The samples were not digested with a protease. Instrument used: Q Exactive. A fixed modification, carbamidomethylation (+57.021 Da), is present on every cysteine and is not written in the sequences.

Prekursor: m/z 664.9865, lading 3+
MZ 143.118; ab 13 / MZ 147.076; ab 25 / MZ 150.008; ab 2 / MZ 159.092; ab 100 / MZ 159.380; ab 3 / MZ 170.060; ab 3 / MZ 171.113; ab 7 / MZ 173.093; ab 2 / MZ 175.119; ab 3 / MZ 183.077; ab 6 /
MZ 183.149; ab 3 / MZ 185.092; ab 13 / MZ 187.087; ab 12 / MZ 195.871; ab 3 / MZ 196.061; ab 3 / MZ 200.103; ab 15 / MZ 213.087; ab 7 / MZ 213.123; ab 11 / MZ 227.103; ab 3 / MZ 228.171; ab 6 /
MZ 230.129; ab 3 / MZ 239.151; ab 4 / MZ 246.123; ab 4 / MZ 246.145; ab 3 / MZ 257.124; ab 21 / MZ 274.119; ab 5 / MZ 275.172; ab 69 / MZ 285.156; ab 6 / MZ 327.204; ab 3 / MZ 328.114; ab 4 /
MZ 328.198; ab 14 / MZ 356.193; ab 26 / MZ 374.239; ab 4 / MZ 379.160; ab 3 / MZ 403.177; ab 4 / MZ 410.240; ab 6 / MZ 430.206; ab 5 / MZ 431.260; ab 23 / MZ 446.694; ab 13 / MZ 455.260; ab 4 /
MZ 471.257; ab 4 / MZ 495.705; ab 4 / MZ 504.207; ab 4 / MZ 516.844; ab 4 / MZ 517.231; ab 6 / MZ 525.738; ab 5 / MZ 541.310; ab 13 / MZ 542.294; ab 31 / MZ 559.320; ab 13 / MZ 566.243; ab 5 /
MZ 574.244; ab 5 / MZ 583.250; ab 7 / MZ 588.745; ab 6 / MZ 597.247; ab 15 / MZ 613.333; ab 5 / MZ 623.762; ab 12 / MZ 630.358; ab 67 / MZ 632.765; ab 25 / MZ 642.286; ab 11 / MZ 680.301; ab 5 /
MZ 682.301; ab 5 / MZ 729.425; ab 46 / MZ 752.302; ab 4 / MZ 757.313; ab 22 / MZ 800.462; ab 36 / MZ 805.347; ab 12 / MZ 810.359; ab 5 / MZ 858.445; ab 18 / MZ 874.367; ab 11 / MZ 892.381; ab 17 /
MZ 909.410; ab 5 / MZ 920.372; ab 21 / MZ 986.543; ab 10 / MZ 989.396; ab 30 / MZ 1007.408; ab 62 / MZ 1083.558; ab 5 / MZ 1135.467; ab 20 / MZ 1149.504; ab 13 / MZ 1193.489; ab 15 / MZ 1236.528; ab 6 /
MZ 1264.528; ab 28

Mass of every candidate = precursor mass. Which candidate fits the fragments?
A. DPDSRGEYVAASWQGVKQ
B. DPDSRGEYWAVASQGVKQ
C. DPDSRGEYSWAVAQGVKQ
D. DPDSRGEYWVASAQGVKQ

C fits best. b and y ions matched to peaks: 11 for A, 11 for B, 22 for C and 13 for D.

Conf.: 99%
Fragment matches: {"143.12": "AV-CO internal", "147.08": "y1", "159.09": "Imm-W", "171.11": "AV internal", "185.09": "a2", "200.10": "AQ internal", "213.09": "b2", "228.17": "VK internal", "246.12": "SW-CO internal", "257.12": "AQG internal", "274.12": "SW internal", "275.17": "y2", "285.16": "QGV internal", "328.11": "b3", "356.19": "VAQG internal", "374.24": "y3", "379.16": "b7++", "430.21": "SRGE internal", "431.26": "y4", "504.21": "b9++", "542.29": "y5-NH3", "559.32": "y5", "597.25": "b10++", "613.33": "y6-NH3", "623.76": "b11-H2O++", "630.36": "y6", "632.77": "b11++", "642.29": "PDSRGE internal", "682.30": "b12++", "729.43": "y7", "757.31": "b7", "800.46": "y8", "810.36": "b15++", "892.38": "a8", "920.37": "b8", "986.54": "y9", "989.40": "b9-H2O", "1007.41": "b9", "1193.49": "b10", "1236.53": "a11", "1264.53": "b11"}